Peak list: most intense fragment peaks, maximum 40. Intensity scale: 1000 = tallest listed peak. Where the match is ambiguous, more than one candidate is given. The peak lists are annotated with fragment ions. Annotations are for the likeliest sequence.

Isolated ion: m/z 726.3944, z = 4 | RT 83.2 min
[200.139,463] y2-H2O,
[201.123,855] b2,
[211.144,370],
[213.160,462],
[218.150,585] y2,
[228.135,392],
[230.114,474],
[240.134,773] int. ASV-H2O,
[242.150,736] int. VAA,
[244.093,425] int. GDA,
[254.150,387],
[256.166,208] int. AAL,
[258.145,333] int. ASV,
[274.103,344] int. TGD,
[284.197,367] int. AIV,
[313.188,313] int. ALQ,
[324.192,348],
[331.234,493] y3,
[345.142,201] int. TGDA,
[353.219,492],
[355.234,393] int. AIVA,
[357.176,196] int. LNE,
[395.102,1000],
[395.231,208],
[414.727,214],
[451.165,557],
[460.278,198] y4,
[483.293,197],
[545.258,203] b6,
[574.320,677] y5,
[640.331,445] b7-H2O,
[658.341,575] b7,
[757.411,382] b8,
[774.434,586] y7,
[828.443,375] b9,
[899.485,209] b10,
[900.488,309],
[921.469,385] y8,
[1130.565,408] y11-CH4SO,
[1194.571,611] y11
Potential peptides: {"VTTGDAIVAALQVLASVVGSEM[+15.9949]SLNELAK": "90%"}
Elemental formula: C125H216N32O44S
Monoisotopic mass: 2901.5369 Da
Error: +4.0 ppm
Protein: Phosphoglucosamine mutase (glmM, A0A289G9L4)
Residues: 337-365
Organism: Vibrio anguillarum
Measured neutral mass: 2901.548 Da
Order not shown by the fragments: V1-T2, T3-A6, L11-V18, G19-E21, S23-L24, A28-K29

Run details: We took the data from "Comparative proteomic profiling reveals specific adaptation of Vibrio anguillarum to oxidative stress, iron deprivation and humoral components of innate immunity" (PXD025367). Species: Vibrio anguillarum. Digestion of the proteins employed trypsin. Tandem mass spectra were obtained on Q Exactive by means of HCD fragmentation.